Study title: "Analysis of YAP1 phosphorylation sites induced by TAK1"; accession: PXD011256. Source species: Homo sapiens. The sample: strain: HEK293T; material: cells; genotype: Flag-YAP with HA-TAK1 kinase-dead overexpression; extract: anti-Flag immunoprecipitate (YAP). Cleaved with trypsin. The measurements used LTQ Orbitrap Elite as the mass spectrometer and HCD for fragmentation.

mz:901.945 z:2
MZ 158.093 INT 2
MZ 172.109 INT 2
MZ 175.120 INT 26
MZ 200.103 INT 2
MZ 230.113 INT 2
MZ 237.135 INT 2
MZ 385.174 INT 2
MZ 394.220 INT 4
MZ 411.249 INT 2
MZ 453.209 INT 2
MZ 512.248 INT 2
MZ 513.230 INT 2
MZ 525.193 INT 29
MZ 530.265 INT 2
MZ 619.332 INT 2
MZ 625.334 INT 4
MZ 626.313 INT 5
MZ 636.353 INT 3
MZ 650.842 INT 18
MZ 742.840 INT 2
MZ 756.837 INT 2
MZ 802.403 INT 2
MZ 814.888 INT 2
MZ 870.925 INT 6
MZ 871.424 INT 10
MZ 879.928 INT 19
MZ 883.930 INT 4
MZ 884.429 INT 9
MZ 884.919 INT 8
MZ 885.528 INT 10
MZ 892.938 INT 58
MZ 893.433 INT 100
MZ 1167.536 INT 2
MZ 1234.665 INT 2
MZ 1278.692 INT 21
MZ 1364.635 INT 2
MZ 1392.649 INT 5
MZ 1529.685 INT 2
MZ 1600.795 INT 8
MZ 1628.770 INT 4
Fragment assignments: 175.120 = y1; 411.249 = y3; 636.353 = y5; 1278.692 = y13; 802.403 = y16²⁺; 200.103 = b2; 525.193 = b5; 1167.536 = b13; 1392.649 = b15; 1529.685 = b16; 1628.770 = b17; 814.888 = b17²⁺; 158.093 = y1-NH3; 394.220 = y3-NH3; 619.332 = y5-NH3; 756.837 = b16-NH3²⁺; 172.109 = a2; 892.938 = precursor-H2O²⁺; 893.433 = precursor-NH3²⁺; 230.113 = int(AGT); 237.135 = int(HV)
First choice: QASTDAGTAGALTPQHVR and a sodium ion in place of a proton (+21.982 Da), position not fixed by the fragments
Assignment confidence: 40%
Alternatives: nothing close
Measured neutral mass: 1801.875 Da